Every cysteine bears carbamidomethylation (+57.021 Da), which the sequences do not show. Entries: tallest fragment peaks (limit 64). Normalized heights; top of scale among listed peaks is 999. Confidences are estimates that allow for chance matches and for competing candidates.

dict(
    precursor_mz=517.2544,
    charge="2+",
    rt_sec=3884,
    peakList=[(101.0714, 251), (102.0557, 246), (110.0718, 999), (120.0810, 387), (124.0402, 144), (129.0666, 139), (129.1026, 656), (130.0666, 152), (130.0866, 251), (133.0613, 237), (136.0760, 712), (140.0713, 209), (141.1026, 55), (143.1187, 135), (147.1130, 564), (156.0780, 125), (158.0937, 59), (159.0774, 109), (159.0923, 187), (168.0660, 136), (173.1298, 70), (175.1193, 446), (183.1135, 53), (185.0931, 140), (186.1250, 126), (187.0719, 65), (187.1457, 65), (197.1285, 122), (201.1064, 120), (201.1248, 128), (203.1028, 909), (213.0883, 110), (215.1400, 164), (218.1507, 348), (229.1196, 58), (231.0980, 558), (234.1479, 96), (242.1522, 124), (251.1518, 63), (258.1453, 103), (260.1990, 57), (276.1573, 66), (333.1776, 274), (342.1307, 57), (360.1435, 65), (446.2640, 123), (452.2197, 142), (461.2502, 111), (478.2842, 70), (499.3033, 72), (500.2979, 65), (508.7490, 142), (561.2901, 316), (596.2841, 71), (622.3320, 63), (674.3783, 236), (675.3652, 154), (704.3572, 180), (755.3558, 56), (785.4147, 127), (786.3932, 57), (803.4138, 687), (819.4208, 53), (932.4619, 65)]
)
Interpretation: TEELDIDAK 99%
Mods: none; Chemical formula: C43H72N10O19; Calculated monoisotopic mass: 1032.4975 Da; Precursor mass error: -3.2 ppm; Bonds covered: 8 of 8; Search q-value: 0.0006
Identified fragments: imm E = 102.0557, y1-H2O = 129.1026, y1-NH3 = 130.0866, y1 = 147.1130, y2-NH3 = 201.1248, a2 = 203.1028, b2-H2O = 213.0883, y2 = 218.1507, b2 = 231.0980, y3 = 333.1776, b3-H2O = 342.1307, b3 = 360.1435, y4 = 446.2640, parent-NH3(2+) = 508.7490, y5 = 561.2901, y6 = 674.3783, y7-H2O = 785.4147, y7-NH3 = 786.3932, y7 = 803.4138, y8 = 932.4619

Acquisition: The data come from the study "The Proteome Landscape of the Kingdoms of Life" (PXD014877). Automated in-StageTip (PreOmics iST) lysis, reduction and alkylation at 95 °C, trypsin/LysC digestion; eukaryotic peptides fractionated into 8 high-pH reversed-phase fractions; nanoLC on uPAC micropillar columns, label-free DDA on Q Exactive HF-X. Conditions of this sample: organism: Gallus gallus; fraction: high-pH fraction 7. Protease used: trypsin. Fragmented by HCD.